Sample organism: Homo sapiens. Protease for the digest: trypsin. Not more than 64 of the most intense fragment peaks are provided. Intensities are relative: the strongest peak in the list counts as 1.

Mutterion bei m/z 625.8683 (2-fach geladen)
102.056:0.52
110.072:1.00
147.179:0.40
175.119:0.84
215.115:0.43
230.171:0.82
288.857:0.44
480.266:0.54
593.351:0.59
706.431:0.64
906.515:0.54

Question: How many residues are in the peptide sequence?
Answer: Its length is 9 residues.

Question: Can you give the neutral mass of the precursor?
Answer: Computed: 1249.722 Da. Method: (m/z − 1.00728) × 2.

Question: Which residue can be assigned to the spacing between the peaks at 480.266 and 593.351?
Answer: Taking the difference yields 113.085, in agreement with leucine or isoleucine (L/I), residue mass 113.084.

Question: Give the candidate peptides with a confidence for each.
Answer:
1. [+229.1629]-YSLLAEIGR | very high

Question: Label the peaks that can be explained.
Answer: 175.119: y1, 230.171: cleaved tag, 706.431: b4, 593.351: b3, 906.515: b6, 480.266: b2, 102.056: E immonium, 215.115: y2-NH3

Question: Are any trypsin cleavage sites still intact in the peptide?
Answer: There are none.

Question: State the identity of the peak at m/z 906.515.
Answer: At m/z 906.515 the ion is b6, which denotes the first 6 residues (YSLLAE), charge 1+.

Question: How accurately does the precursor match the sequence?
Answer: The calculated m/z comes out at 625.8689, for an error of -1.0 ppm.

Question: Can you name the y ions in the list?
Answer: y1.